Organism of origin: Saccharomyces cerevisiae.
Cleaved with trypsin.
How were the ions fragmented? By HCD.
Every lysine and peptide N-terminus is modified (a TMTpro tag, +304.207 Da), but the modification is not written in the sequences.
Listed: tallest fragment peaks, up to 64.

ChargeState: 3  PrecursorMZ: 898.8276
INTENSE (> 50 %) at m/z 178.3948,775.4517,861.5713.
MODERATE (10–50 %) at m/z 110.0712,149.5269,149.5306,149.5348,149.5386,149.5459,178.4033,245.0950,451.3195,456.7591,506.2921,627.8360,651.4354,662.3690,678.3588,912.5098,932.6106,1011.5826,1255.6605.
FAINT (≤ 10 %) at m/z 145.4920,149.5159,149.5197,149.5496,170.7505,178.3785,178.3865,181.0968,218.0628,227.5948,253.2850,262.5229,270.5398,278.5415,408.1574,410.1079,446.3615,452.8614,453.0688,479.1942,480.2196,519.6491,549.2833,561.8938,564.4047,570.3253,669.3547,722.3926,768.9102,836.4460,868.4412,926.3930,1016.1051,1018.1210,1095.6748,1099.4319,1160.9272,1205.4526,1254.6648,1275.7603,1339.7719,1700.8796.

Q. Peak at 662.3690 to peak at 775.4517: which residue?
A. Gap 113.0827: leucine or isoleucine (L/I), residue mass 113.0841.

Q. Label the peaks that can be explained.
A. 110.07 immonium H; 245.10 int(PM(+15.99)); 408.16 int(PM(+15.99)Y); 451.32 y1+; 456.76 b5++; 479.19 int(PM(+15.99)YA); 480.22 int(HVQD); 506.29 b6++; 549.28 b2+; 564.40 y2+; 570.33 b7++; 627.84 b8++; 651.44 y3+; 662.37 b3+; 669.35 b9-H2O++; 678.36 b9++; 775.45 b4+; 861.57 y5+; 912.51 b5+; 932.61 y6+; 1011.58 b6+; 1095.67 y7+; 1254.66 b8+; 1275.76 y9-CH4SO+; 1339.77 y9+

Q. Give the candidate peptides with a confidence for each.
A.
- DELLHVQDTPM(+15.99)YAPISLK - high